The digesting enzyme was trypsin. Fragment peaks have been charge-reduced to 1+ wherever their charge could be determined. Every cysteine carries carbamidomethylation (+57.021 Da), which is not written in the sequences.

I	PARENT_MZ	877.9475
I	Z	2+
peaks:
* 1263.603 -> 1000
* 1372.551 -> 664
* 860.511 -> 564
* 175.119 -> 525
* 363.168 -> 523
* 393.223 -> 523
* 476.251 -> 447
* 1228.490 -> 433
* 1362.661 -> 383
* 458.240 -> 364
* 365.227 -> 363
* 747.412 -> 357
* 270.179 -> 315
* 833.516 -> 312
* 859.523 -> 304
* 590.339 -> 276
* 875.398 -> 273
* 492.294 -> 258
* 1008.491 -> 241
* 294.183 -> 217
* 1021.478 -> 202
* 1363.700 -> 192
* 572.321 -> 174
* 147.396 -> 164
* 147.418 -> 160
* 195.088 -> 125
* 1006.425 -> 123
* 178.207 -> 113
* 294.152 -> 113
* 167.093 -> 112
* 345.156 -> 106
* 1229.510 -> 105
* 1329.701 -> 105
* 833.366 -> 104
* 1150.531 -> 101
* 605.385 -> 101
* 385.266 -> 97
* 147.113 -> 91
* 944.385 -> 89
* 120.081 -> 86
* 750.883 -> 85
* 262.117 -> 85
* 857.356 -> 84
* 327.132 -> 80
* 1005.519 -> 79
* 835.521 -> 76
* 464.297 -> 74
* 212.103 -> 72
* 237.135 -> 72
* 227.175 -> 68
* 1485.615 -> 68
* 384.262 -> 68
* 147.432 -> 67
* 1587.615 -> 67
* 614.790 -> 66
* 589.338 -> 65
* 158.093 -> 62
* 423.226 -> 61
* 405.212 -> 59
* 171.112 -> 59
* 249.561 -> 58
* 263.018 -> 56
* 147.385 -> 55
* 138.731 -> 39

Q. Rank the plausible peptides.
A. VVGHVLENCPNLEFK (firm)

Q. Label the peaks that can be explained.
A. 120.081 = immonium F, 147.113 = y1, 294.183 = y2, 393.223 = b4, 405.212 = y3-H2O, 423.226 = y3, 464.297 = a5, 492.294 = b5, 605.385 = b6, 747.412 = y6, 1008.491 = b9, 1021.478 = y8, 1150.531 = y9, 1263.603 = y10, 1362.661 = y11

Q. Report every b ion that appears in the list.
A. b4, b5, b6 and b9.

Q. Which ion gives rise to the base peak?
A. Peak at m/z 1263.603, assigned y10: the last 10 residues (LENCPNLEFK), charge 1+.

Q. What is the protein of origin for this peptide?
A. Pyridoxal phosphate homeostasis protein (LOC113494698, A0A7E5VKU6, Trichoplusia ni), residues 162 to 176.

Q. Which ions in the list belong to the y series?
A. y1, y2, y3, y6, y8, y9, y10 and y11.